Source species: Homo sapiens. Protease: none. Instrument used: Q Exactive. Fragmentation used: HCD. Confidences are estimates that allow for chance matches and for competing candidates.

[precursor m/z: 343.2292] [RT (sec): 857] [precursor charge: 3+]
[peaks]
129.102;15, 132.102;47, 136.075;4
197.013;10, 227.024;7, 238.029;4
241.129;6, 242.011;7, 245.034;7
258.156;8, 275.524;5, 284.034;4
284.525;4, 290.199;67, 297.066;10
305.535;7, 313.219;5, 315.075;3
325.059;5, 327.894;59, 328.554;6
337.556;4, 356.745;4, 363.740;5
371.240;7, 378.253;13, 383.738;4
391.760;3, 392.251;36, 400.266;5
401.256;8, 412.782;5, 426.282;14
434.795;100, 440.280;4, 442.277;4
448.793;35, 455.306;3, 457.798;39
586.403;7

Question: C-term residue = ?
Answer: Leucine or isoleucine, symbol L/I.

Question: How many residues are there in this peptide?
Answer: Residues: 9.

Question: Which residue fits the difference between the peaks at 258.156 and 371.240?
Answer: The gap amounts to 113.084; the matching residue is leucine or isoleucine (L/I) at residue mass 113.084.

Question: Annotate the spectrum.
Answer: 132.10 = y1 | 392.25 = b7²⁺ | 448.79 = b8²⁺ | 258.16 = b2 | 371.24 = b3 | 586.40 = y5 | 241.13 = b2-NH3 | 363.74 = b6²⁺ | 440.28 = b8-NH3²⁺ | 442.28 = b4 | 337.56 = precursor-NH3³⁺ | 383.74 = b7-NH3²⁺ | 455.31 = y8-NH3²⁺

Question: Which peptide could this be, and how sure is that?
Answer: TRLAKRGIL
How sure: 0.99

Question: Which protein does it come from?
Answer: Polyglutamine-binding protein 1 (PQBP1, O60828), residues 9 to 17.

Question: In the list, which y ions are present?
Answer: y1 and y5.